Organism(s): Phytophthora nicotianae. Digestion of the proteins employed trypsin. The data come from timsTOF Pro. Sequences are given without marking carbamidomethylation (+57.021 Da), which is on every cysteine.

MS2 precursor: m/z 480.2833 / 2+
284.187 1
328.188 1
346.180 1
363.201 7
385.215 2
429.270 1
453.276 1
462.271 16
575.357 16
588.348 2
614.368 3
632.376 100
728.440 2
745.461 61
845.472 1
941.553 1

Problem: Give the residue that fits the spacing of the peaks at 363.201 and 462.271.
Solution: The separation is 99.070, consistent with valine (V) at residue mass 99.068.

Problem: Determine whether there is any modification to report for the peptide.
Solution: No.

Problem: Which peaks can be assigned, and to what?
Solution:
363.20 y3 +TSR
462.27 y4 +V
575.36 y5 +L
632.38 y6 +G
745.46 y7 +I
328.19 b3 +DVI
385.22 b4 +G
346.18 y3-17
614.37 y6-18
728.44 y7-17

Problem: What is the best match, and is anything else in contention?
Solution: DVIGLVTSR (very strong, 99%)